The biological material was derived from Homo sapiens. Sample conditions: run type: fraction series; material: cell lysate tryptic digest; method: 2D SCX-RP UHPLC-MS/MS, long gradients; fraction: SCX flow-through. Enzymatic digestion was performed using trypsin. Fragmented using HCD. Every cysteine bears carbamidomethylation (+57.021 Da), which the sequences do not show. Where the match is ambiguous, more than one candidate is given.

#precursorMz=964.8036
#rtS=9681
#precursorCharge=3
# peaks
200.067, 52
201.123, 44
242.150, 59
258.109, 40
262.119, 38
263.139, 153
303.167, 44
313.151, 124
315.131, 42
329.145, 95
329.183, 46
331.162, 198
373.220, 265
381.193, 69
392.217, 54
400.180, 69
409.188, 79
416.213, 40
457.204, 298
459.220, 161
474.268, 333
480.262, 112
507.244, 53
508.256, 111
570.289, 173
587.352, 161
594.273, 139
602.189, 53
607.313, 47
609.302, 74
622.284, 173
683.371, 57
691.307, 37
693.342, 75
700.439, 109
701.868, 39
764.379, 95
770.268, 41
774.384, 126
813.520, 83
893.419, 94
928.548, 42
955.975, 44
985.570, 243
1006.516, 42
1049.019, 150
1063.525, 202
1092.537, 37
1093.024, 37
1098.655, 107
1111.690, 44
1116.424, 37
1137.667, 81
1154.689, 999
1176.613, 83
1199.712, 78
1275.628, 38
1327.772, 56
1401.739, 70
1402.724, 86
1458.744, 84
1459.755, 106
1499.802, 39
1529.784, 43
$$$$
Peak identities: y(3) +PTR (373.220) | y(4) +T (474.268) | y(5) +L (587.352) | y(6) +L (700.439) | y(7) +L (813.520) | y(8) +D (928.548) | y(9) +G (985.570) | y(10) +L (1098.655) | y(11) +T (1199.712) | y(12) +Q (1327.772) | y(14) +GD (1499.802) | y(20)²⁺ (1049.019) | y(21)²⁺ +S (1092.537) | b(3) +(carb)-SSL (331.162) | b(4) +Q (459.220) | b(5) +Y (622.284) | y(18)-H2O²⁺ (955.975) | b(2)-H2O (200.067) | b(3)-H2O (313.151) | b(6)-H2O (691.307) | a(3) (303.167) | SLQ internal (329.183) | PDGCGD internal (602.189)
Best hit: (carb)-SSLQYSSPAPDGCGDQTLGDLLLTPTR, confident
Mass error: +9.8 ppm
Explained intensity: 38%
From protein: Trifunctional purine biosynthetic protein adenosine-3 (GART, P22102)
Residues: 634-660
Precursor neutral mass: 2891.389 Da